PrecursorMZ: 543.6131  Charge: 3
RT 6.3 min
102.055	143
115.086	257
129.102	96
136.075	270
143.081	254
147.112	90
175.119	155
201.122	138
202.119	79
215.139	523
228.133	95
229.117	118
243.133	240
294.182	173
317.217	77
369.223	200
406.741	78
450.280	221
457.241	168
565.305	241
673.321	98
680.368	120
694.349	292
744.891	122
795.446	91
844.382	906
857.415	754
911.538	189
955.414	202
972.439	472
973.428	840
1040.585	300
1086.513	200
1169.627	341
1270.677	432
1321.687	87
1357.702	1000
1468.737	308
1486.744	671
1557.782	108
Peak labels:
ion	m/z
y12	1357.70
y13	1486.74
y11	1270.68
y10	1169.63
y13-H2O	1468.74
y9	1040.59
a2	115.09
b2	143.08
y3	369.22
y8	911.54
y1	175.12
imm E	102.06
internal SL	201.12
internal EV	229.12
y14	1557.78
y7-NH3	795.45
y7²⁺	406.74
Best match: AAESTEEVSSLRPPR
How sure: 99%
Mods: none
Elemental formula: C67H113N21O26
Share of listed intensity explained: 43%
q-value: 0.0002
Precursor neutral mass: 1627.817 Da

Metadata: The digestion used trypsin. Instrument = Orbitrap Fusion Lumos.